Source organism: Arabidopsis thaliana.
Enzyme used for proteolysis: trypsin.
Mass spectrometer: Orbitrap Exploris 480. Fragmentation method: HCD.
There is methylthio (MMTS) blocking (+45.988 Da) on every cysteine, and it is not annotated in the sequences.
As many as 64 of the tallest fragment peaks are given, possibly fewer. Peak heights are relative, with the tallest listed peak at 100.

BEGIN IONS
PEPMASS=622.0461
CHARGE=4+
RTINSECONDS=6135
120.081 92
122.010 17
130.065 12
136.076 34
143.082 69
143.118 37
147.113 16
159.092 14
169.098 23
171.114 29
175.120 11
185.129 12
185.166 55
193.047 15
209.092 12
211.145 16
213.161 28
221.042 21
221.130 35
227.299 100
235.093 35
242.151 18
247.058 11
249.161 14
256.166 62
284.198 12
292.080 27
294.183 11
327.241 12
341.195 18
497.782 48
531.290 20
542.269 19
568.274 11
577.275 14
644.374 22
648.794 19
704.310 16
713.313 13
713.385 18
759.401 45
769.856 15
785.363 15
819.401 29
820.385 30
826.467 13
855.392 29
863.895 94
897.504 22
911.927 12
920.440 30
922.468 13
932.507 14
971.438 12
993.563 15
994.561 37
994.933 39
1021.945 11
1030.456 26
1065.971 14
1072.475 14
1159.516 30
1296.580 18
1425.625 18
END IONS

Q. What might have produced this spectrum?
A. AALVAACISTIEHSTWNESNHGK (0.99)

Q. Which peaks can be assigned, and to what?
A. 143.082 [b2], 143.118 [int. VA-CO], 147.113 [y1], 159.092 [immonium W], 171.114 [int. VA], 185.129 [int. AL], 185.166 [int. LV-CO], 193.047 [int. AC-CO], 213.161 [int. LV], 221.042 [int. AC], 242.151 [int. VAA], 256.166 [b3], 284.198 [int. ALV], 292.080 [int. AAC], 341.195 [y3], 542.269 [y5], 648.794 [y11 2+], 704.310 [y12-H2O 2+], 713.313 [y12 2+], 759.401 [b8], 769.856 [y13 2+], 785.363 [y7], 820.385 [y14 2+], 855.392 [y15-NH3 2+], 863.895 [y15 2+], 911.927 [y16-NH3 2+], 920.440 [y16 2+], 971.438 [y8], 994.933 [y17 2+], 1021.945 [y18-NH3 2+], 1030.456 [y18 2+], 1065.971 [y19 2+], 1072.475 [y9], 1159.516 [y10], 1296.580 [y11], 1425.625 [y12]

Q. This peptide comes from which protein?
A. Methylcrotonoyl-CoA carboxylase subunit alpha, mitochondrial (MCCA, Q42523), residues 507 to 529 (not unique: other genes encoding it, 2).

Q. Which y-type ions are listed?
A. y1, y3, y5, y7, y8, y9, y10, y11, y12, y13, y14, y15, y16, y17, y18 and y19.

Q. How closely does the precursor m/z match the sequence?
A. Expected m/z 622.0454; deviation +1.1 ppm.